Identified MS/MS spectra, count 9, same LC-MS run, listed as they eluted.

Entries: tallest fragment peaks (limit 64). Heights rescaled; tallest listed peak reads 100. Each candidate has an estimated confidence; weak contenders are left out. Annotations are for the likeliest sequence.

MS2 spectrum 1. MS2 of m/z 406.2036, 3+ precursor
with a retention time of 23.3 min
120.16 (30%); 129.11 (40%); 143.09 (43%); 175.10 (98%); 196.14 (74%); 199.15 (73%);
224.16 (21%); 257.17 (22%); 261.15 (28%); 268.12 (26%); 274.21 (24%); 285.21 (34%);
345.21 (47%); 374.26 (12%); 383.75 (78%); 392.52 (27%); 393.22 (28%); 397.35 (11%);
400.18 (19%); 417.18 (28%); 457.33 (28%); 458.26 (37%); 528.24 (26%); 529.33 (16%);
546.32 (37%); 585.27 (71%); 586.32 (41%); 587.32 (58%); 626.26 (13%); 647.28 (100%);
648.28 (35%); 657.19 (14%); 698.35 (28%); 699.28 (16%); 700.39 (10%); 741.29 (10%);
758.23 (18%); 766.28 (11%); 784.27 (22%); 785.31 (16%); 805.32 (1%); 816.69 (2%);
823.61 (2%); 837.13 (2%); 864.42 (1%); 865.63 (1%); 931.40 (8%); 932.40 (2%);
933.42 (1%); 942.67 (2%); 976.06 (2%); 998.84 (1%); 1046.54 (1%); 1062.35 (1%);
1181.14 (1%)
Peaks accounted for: 120.16 -> immonium F; 143.09 -> a2; 175.10 -> y1; 268.12 -> b3-18; 417.18 -> y3; 457.33 -> b8^2 or y7-18^2; 528.24 -> y4-18; 546.32 -> y4; 647.28 -> y5; 648.28 -> y5 13C; 784.27 -> y6; 931.40 -> y7; 932.40 -> y7 13C; 1046.54 -> y8
Best candidate: VADFHTELER 0.99
Chemical formula: C53H81N15O18
Calculated mass: 1215.5884 Da

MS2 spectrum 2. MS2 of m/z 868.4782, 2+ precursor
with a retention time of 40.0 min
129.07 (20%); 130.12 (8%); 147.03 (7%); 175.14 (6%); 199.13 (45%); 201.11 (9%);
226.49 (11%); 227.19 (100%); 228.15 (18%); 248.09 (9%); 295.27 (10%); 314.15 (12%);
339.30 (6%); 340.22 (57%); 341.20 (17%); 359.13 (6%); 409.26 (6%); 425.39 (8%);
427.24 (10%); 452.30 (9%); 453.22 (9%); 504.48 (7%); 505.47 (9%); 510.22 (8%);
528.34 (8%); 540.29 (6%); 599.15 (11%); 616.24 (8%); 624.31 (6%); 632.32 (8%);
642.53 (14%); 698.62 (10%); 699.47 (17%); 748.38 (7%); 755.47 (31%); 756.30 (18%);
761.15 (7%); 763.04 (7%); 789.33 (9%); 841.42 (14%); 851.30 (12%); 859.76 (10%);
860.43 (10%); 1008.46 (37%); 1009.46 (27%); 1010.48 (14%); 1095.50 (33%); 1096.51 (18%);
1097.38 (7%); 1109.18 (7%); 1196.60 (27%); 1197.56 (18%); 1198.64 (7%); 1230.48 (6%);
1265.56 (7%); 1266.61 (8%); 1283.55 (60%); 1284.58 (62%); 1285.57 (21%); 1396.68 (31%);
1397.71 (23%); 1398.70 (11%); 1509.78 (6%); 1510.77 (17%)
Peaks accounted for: 129.07 -> y1-18; 147.03 -> y1; 199.13 -> a2; 227.19 -> b2; 248.09 -> y2; 340.22 -> b3; 359.13 -> y3-18; 425.39 -> a4; 540.29 -> b5; 616.24 -> y5-18; 624.31 -> b6-17; 642.53 -> y11^2; 748.38 -> y6; 755.47 -> y13^2; 859.76 -> parent-18^2; 860.43 -> parent-17^2; 1008.46 -> y8; 1009.46 -> y8 13C; 1095.50 -> y9; 1096.51 -> y9 13C; 1196.60 -> y10; 1197.56 -> y10 13C; 1265.56 -> y11-18; 1266.61 -> y11-17; 1283.55 -> y11; 1396.68 -> y12; 1397.71 -> y12 13C; 1509.78 -> y13
Best candidate: LLIISTSPYNEKETK 0.99
Chemical formula: C78H130N18O26
Calculated mass: 1734.9404 Da

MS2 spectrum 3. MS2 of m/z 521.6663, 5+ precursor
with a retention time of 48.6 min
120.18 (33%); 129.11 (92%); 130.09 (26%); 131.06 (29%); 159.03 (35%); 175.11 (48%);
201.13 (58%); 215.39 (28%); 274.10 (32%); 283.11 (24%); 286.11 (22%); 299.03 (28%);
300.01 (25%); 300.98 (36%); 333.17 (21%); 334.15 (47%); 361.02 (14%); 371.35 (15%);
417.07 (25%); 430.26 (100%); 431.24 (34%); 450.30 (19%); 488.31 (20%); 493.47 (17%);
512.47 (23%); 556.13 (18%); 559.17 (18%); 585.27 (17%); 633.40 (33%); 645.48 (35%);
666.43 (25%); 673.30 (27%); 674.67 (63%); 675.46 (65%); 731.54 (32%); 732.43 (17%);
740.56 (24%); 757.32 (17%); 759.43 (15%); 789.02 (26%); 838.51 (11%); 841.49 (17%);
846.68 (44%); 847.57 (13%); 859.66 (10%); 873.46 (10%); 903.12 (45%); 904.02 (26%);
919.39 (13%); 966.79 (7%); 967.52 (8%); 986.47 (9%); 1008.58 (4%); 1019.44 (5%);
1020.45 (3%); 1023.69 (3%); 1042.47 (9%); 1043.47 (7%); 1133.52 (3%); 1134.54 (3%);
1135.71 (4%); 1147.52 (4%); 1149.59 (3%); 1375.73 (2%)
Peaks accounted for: 131.06 -> a2; 159.03 -> b2; 175.11 -> y1; 274.10 -> b3; 333.17 -> y3; 430.26 -> y4; 431.24 -> y4 13C; 450.30 -> y12^3; 488.31 -> y13^3; 559.17 -> b6 or y5; 673.30 -> y6; 674.67 -> y12^2; 731.54 -> y13^2; 789.02 -> y14^2; 841.49 -> b16^2; 846.68 -> y15^2; 903.12 -> y16^2
Best candidate: TGDLGDIKIDDLPGRDHLNEPGTR 0.99
Chemical formula: C109H178N34O40
Calculated mass: 2603.2940 Da

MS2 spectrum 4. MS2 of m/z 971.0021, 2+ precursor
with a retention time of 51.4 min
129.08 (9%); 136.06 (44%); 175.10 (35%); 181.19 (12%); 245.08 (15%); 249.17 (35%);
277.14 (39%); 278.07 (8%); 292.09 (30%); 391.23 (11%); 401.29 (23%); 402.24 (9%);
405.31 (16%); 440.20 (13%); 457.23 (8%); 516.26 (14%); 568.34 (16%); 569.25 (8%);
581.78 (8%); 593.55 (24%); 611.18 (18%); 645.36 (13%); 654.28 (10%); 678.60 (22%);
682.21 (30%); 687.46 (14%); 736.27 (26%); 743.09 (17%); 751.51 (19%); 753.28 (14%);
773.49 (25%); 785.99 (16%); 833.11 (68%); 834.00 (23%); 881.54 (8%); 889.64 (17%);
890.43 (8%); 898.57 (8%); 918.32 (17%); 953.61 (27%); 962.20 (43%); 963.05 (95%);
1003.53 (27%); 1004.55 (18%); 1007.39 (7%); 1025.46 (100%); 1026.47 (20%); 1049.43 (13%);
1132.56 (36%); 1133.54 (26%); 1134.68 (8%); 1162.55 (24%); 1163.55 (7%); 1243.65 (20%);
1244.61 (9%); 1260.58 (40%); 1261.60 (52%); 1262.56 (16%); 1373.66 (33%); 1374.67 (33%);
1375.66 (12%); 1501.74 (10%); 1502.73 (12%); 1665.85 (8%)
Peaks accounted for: 175.10 -> y1; 249.17 -> a2; 277.14 -> b2; 401.29 -> y3; 402.24 -> y3 13C; 440.20 -> b3; 516.26 -> y4; 568.34 -> b4; 569.25 -> b4 13C; 645.36 -> y5; 678.60 -> y11-18^2; 687.46 -> y11^2; 751.51 -> y12^2; 773.49 -> y6; 833.11 -> y13^2; 889.64 -> y14^2; 962.20 -> parent-18^2; 1003.53 -> y8; 1004.55 -> y8 13C; 1132.56 -> y9; 1133.54 -> y9 13C; 1243.65 -> y10-17; 1244.61 -> y10-17 13C; 1260.58 -> y10; 1373.66 -> y11; 1374.67 -> y11 13C; 1501.74 -> y12; 1502.73 -> y12 13C
Best candidate: YLYQLQETEKEDLIR 0.99
Chemical formula: C87H137N21O29
Calculated mass: 1939.9891 Da

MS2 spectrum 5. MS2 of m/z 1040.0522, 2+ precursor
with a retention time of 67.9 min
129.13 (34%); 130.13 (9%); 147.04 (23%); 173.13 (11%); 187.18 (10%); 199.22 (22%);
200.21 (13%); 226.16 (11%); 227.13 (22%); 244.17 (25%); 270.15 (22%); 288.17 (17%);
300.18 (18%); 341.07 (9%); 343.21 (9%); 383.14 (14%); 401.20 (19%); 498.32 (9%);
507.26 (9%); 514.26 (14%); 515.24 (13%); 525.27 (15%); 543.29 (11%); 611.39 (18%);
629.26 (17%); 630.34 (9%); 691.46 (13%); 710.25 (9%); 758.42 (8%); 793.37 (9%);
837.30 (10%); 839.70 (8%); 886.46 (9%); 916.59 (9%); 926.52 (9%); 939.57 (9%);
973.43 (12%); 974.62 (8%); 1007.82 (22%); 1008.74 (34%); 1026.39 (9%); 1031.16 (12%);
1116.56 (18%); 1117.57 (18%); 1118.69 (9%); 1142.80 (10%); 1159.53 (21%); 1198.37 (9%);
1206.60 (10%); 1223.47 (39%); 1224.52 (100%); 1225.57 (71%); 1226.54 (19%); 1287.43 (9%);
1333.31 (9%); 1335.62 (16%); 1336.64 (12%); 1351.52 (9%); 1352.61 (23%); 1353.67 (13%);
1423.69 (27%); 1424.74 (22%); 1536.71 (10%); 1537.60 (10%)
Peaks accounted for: 129.13 -> y1-18; 147.04 -> y1; 199.22 -> a2; 227.13 -> b2; 300.18 -> a3; 525.27 -> b5-18; 543.29 -> b5; 691.46 -> y6; 939.57 -> y8; 1026.39 -> y9; 1031.16 -> parent-18^2; 1224.52 -> y11; 1225.57 -> y11 13C; 1335.62 -> y12-17; 1336.64 -> y12-17 13C; 1352.61 -> y12; 1353.67 -> y12 13C; 1423.69 -> y13; 1424.74 -> y13 13C; 1536.71 -> y14; 1537.60 -> y14 13C
Best candidate: LLTQSLAQPTSFTQDTLSK 0.99
Chemical formula: C91H151N23O32
Calculated mass: 2078.0895 Da

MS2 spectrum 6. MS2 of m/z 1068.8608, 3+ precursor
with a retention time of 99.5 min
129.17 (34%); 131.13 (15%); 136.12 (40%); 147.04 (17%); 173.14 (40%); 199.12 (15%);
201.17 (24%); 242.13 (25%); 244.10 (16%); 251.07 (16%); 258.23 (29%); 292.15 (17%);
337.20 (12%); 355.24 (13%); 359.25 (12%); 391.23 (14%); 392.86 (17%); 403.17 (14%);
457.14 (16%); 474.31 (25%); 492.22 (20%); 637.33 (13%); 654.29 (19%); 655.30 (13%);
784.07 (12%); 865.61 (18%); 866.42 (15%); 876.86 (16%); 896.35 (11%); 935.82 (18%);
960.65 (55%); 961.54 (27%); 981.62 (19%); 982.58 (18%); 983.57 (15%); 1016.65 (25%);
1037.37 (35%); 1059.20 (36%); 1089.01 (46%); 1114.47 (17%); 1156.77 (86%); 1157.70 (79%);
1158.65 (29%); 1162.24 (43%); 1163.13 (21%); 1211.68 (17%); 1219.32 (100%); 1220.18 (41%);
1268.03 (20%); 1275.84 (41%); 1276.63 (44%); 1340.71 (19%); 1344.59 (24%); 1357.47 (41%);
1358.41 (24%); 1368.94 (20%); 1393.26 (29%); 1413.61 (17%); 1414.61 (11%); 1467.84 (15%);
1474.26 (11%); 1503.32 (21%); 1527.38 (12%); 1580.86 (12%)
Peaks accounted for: 129.17 -> y1-18; 136.12 -> immonium Y; 147.04 -> y1; 173.14 -> a2; 201.17 -> b2; 258.23 -> b3; 359.25 -> y3; 403.17 -> b4-18; 474.31 -> b5-18; 492.22 -> b5; 637.33 -> b6-18; 876.86 -> y15^2; 960.65 -> y17^2; 981.62 -> y8; 1089.01 -> y19^2; 1162.24 -> y20^2; 1219.32 -> y21^2; 1275.84 -> y22^2; 1276.63 -> b23-18^2; 1357.47 -> y23^2; 1474.26 -> y25^2
Best candidate: SLGYAYINFQQPADAERALDTMNFEVIK 0.99
Chemical formula: C144H218N36O45S
Calculated mass: 3203.5598 Da

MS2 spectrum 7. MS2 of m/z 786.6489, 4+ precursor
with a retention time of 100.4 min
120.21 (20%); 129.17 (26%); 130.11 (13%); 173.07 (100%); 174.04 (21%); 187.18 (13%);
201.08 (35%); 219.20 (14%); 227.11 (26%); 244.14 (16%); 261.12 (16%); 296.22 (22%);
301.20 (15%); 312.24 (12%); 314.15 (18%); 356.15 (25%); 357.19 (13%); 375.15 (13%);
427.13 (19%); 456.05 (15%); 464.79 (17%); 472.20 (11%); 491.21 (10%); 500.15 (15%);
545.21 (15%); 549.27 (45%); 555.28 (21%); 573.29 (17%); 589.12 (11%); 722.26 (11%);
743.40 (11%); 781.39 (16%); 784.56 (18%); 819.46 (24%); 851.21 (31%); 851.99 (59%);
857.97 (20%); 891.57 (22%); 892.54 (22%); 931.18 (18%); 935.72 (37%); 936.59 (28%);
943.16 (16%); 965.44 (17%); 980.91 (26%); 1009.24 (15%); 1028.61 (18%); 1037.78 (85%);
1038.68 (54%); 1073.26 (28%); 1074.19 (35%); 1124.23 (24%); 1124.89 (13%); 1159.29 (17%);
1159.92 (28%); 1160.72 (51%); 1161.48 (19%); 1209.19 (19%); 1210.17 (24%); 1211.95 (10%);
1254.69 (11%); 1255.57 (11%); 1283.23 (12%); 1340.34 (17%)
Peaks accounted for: 120.21 -> immonium F; 129.17 -> y1-18; 261.12 -> y2-17 or y4^2; 555.28 -> b5-18; 573.29 -> b5; 781.39 -> b7-18; 784.56 -> y13^2; 857.97 -> y23^3; 891.57 -> y7; 935.72 -> y16^2; 1009.24 -> y17^2; 1028.61 -> y8; 1037.78 -> y18^2; 1073.26 -> y19^2; 1254.69 -> y10; 1255.57 -> y10 13C
Best candidate: WAESVPEEAAGFSNTSLILLHQLEDKMK 0.90
Chemical formula: C140H219N35O45S
Calculated mass: 3142.5645 Da

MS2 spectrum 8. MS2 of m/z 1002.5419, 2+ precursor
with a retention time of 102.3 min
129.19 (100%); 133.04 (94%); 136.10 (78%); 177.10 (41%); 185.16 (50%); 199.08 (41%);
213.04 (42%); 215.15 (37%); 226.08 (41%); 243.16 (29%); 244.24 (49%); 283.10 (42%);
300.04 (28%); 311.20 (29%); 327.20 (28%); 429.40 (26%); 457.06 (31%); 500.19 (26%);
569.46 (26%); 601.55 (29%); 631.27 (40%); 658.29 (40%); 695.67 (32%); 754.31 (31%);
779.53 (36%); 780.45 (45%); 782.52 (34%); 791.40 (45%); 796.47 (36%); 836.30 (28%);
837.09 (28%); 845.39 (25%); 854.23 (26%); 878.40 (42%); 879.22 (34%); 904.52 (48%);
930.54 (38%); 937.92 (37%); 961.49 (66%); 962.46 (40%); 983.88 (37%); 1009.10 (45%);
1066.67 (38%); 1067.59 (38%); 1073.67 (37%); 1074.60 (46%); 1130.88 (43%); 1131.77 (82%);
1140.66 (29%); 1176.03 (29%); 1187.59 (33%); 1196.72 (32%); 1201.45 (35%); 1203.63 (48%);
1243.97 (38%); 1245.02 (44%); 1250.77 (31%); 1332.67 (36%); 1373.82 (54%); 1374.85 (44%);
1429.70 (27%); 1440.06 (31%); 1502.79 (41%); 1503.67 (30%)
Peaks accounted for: 136.10 -> immonium Y; 311.20 -> a4; 631.27 -> b6; 791.40 -> y7; 904.52 -> y8; 930.54 -> b9; 961.49 -> y9; 962.46 -> y9 13C; 1074.60 -> y10; 1203.63 -> y11; 1373.82 -> y13; 1374.85 -> y13 13C; 1502.79 -> y14; 1503.67 -> y14 13C
Best candidate: LGPAYEGLELGIGETILMK 0.90
Chemical formula: C91H150N20O28S
Calculated mass: 2003.0649 Da

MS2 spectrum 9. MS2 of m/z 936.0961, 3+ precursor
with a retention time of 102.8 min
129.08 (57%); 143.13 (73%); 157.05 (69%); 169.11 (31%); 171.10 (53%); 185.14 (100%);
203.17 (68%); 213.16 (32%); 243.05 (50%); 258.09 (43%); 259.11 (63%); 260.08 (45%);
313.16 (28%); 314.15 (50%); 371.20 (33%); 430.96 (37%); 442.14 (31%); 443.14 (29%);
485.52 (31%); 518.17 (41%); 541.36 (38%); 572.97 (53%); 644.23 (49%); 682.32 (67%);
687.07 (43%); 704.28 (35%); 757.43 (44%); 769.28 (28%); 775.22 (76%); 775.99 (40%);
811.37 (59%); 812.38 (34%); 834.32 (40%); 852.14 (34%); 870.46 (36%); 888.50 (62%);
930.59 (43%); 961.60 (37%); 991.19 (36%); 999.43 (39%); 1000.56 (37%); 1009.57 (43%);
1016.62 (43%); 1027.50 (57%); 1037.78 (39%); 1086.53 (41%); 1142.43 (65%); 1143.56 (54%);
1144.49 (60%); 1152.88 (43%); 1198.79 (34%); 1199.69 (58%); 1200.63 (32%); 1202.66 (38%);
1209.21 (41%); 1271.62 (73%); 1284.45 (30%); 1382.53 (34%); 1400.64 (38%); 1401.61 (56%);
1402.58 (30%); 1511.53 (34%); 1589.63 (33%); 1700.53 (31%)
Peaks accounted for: 157.05 -> a2; 185.14 -> b2; 203.17 -> y2; 314.15 -> b3; 442.14 -> b4; 644.23 -> b6; 775.22 -> b7; 852.14 -> b15^2; 888.50 -> b8; 1016.62 -> y18^2; 1144.49 -> b20^2
Best candidate: AIEQSDMLQEEDESPRSVLEEMGLA 0.90
Chemical formula: C115H188N30O47S2
Calculated mass: 2805.2685 Da

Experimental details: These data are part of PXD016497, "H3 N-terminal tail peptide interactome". Sample organism: Xenopus laevis. Conditions of this sample: material: egg extract; extract: biotinylated H3.3 N-terminal tail peptide pull-down, streptavidin beads. Cleaved with trypsin. The fragmentation method was HCD, and the measurements were made on Orbitrap Fusion. Expect fragment mass errors of up to 0.5 m/z.